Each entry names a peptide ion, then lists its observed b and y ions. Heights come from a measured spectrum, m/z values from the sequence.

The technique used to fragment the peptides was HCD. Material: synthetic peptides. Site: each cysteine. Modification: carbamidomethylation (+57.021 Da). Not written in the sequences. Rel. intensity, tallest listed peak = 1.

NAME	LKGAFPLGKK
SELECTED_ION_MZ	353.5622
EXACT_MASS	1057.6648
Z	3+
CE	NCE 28
m/z intensity Ion
147.113 0.220 y1
185.626 0.010 b4++
242.186 0.040 b2
259.160 0.030 b5++
271.687 0.470 y5++
275.208 0.090 y2
299.208 0.080 b3
307.687 0.080 b6++
332.229 0.740 y3
345.221 0.130 y6++
370.245 0.080 b4
409.250 0.090 y8++
445.313 0.690 y4
473.298 0.200 y9++
517.313 0.450 b5
542.366 1.000 y5
614.366 0.070 b6
689.434 0.110 y6
817.493 0.150 y8

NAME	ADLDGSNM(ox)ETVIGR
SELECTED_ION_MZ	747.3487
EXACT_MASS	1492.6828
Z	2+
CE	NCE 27
m/z intensity Ion
175.119 0.080 y1
187.071 0.170 b2
232.140 1.000 y2
300.155 0.150 b3
345.224 0.620 y3
411.213 0.010 y7++
415.182 0.190 b4
444.293 0.260 y4
468.234 0.040 y8++
472.204 0.060 b5
511.750 0.020 y9++
540.261 0.070 y10++
545.341 0.250 y5
559.236 0.050 b6
597.775 0.150 y11++
654.317 0.320 y12++
673.279 0.030 b7
674.383 0.270 y6
711.830 0.030 y13++
820.314 0.050 b8
821.419 0.210 y7
935.461 0.350 y8
949.357 0.040 b9
1022.494 0.250 y9
1050.404 0.040 b10
1079.515 0.640 y10
1149.473 0.050 b11
1194.542 0.440 y11
1262.557 0.060 b12
1307.626 0.040 y12

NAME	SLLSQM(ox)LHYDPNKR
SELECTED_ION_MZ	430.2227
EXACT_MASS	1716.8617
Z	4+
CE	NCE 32
m/z intensity Ion
175.119 0.270 y1
201.123 0.450 b2
257.658 0.450 y4++
303.214 0.060 y2
314.207 0.020 b3
315.172 0.010 y5++
396.704 0.030 y6++
417.257 0.110 y3
465.233 0.250 y7++
468.894 0.030 y11+++
514.310 1.000 y4
521.775 0.080 y8++
595.293 0.200 y9++
629.337 0.130 y5
651.313 0.100 b11++
659.322 0.070 y10++
702.838 0.410 y11++
708.335 0.020 b12++
792.400 0.230 y6
929.459 0.140 y7
1042.543 0.050 y8

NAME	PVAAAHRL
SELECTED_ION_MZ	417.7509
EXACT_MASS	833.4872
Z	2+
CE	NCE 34
m/z intensity Ion
132.102 0.030 y1
197.128 0.250 b2
268.166 0.080 b3
288.203 0.020 y2
339.203 0.020 b4
369.224 0.030 y7++
425.262 0.050 y3
496.299 0.110 y4
567.336 0.210 y5
638.373 1.000 y6
737.442 0.240 y7

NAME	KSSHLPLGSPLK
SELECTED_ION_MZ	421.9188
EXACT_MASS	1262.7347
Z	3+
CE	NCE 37
m/z intensity Ion
147.113 0.440 y1
216.134 0.020 b2
220.616 0.110 b4++
251.155 0.120 y5++
260.197 0.190 y2
277.158 0.030 b5++
303.166 0.030 b3
325.685 0.040 b6++
356.224 0.130 y7++
357.250 0.990 y3
382.227 0.020 b7++
410.737 0.030 b8++
440.225 1.000 b4
444.282 0.150 y4
454.253 0.040 b9++
501.303 0.460 y5
553.309 0.210 b5
614.387 0.380 y6
650.362 0.010 b6
711.440 0.390 y7
824.524 0.020 y8
907.500 0.020 b9